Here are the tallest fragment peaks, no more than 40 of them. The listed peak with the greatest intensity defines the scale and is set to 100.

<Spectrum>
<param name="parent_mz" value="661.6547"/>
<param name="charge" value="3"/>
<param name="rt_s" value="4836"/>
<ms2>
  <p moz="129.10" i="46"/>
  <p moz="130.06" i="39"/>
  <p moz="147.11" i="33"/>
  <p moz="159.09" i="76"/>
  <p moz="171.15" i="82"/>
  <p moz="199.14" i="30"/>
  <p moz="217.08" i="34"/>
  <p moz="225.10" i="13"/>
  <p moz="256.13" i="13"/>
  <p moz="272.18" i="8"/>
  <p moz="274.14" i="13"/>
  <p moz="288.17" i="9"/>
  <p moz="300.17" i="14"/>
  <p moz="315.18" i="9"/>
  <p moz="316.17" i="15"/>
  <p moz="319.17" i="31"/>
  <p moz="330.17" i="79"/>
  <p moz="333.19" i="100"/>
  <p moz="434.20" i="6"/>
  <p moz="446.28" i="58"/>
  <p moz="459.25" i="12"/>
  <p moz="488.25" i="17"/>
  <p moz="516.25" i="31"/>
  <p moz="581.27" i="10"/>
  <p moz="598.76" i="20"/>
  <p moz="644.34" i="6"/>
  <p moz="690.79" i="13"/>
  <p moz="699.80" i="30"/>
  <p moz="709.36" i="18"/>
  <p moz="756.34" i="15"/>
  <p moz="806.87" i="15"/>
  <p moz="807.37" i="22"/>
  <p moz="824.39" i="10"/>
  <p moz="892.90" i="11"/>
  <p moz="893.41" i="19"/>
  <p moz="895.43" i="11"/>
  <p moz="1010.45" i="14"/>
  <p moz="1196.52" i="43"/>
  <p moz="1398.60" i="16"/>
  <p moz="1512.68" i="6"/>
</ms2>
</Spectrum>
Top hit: VVTATLW(ox)GEDADKFDGSR (90%)
Mods: oxidation on W7
Monoisotopic mass: 1981.9381 Da
Matched intensity: 53%
Protein's organism: Homo sapiens
Stretches of unproven order: T3-A4, G8-E9, G16-R18
Annotated peaks: 159.09 -> Imm-W, 171.15 -> a2, 199.14 -> b2, 256.13 -> int. TAT-H2O, 274.14 -> int. TAT, 288.17 -> int. LW(ox)-CO, 316.17 -> int. LW(ox), 319.17 -> y3, 434.20 -> y4, 488.25 -> int. ATLW(ox), 581.27 -> y5, 598.76 -> y11^2, 690.79 -> y12-H2O^2, 699.80 -> y12^2, 709.36 -> y6, 756.34 -> y13^2, 806.87 -> y14^2, 807.37 -> y7-NH3, 824.39 -> y7, 892.90 -> y16^2, 893.41 -> y16^2 M+1, 895.43 -> y8, 1010.45 -> y9, 1196.52 -> y11, 1398.60 -> y12

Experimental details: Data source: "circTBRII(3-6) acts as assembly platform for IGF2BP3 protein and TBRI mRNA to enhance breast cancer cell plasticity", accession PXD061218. Derived from Homo sapiens. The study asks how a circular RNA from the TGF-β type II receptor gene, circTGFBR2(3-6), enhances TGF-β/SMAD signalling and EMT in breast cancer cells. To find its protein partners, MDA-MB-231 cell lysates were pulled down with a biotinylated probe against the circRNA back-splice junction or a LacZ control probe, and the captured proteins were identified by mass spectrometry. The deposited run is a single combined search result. The sample: strain: MDA-MB-231; material: cell lysate; extract: RNA pull-down with biotinylated antisense probe, on-bead tryptic digest. For digestion, trypsin was used. The fragmentation method was HCD, and the measurements were made on Orbitrap Exploris 480.